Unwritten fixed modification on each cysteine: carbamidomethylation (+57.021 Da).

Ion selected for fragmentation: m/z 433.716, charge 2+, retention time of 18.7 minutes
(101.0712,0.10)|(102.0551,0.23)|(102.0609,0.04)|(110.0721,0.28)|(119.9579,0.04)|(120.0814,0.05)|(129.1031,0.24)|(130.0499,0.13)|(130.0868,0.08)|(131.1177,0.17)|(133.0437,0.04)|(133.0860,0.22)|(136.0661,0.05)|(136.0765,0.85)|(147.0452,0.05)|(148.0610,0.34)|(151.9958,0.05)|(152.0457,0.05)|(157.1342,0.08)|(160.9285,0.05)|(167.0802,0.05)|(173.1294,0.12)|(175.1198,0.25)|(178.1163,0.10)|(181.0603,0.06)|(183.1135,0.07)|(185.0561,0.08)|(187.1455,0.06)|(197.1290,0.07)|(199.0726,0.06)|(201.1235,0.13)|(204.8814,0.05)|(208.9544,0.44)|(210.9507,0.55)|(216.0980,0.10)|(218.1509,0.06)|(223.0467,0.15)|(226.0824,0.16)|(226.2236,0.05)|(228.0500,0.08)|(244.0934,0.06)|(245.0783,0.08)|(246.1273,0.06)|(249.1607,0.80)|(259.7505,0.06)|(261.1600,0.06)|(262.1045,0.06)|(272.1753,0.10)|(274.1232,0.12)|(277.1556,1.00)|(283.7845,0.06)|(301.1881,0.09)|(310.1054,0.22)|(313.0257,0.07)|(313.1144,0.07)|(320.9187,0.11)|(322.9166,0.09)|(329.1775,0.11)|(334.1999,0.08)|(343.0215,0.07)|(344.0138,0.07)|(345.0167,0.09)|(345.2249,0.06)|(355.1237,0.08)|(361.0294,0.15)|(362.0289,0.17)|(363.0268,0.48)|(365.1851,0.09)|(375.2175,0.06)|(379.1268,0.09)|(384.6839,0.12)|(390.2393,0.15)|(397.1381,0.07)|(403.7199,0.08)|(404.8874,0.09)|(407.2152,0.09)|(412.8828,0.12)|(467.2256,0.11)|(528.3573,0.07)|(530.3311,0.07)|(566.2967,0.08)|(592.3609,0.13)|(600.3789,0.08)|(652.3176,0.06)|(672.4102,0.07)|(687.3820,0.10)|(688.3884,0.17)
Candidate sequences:
1) YLLSQNE (0.60)
Fragment annotation: 101.0712 imm. Q, 102.0551 imm. E, 130.0499 y_1-18, 136.0765 imm. Y, 148.0610 y_1, 244.0934 y_2-18, 245.0783 y_2-17, 249.1607 a_2, 262.1045 y_2, 277.1556 b_2, 390.2393 b_3

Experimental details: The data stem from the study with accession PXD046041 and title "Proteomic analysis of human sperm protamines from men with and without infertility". The sample comes from Homo sapiens. Recorded for this sample: material: sperm; extract: acid-extracted protamines, gel bands of protamine 1 and 2. The proteins had been digested by trypsin. MS instrument: Orbitrap Fusion Lumos.